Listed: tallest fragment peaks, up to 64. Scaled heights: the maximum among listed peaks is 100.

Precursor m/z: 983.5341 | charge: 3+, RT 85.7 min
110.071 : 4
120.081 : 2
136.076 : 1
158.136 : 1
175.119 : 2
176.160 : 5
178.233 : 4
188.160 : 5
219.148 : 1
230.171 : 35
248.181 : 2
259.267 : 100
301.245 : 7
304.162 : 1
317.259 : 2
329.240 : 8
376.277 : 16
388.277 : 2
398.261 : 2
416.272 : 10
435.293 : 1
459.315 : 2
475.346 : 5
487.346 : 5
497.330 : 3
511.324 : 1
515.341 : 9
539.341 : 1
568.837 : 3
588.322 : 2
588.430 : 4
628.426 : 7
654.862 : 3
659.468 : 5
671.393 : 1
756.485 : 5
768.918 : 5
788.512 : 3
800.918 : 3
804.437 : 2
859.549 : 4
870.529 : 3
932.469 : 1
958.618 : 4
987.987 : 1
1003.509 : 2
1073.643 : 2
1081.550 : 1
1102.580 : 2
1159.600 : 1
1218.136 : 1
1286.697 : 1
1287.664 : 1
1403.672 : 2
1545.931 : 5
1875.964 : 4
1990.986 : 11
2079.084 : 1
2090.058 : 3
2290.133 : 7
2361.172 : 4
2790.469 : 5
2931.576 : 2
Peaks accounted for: y(1) = 376.277, y(2) = 475.346, y(3) = 588.430, y(4) = 659.468, y(5) = 788.512, y(6) = 859.549, y(7) = 958.618, y(8) = 1073.643, y(10) = 1545.931, y(14) = 2079.084, b(1) = 329.240, b(2) = 416.272, b(3) = 515.341, b(4) = 628.426, b(5) = 756.485, b(6) = 870.529, b(8) = 1159.600, b(10) = 1403.672, b(12) = 1875.964, b(13) = 1990.986, b(14) = 2090.058, b(16) = 2290.133, b(17) = 2361.172, b(2)-H2O = 398.261, b(3)-H2O = 497.330, a(1) = 301.245, a(2) = 388.277, a(3) = 487.346, int DK[TMT6plex]N[Deamidated] = 588.322, intact tag = 230.171
Best hit: [TMT6plex]-VSVLQNC[Carbamidomethyl]EEDK[TMT6plex]N[Deamidated]DVAEALVK[TMT6plex] (confidence 0.99)
Modified residues: a TMT 6/10/11-plex tag on the N-terminus, carbamidomethylation on C7, a TMT 6/10/11-plex tag on K11, deamidation on N12 and a TMT 6/10/11-plex tag on K20
Formula: C118[13C]12H217N28[15N]3O43S
Calculated mass: 2947.5781 Da
Share of listed intensity explained: 51%
Bonds covered: 16 of 19
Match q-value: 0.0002
Species: Bacillus subtilis
Measured neutral mass: 2947.580 Da
Order taken from the database: C7-E8, E9-D10, K11-N12

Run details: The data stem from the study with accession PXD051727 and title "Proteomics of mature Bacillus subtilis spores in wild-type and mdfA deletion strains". The sample was obtained from Bacillus subtilis PY79. Conditions of this sample: strain: PY79; material: mature spores; extract: high pH reversed-phase peptide fraction; fraction: 3. Digestion of the proteins employed trypsin. The peptides were measured on Orbitrap Fusion.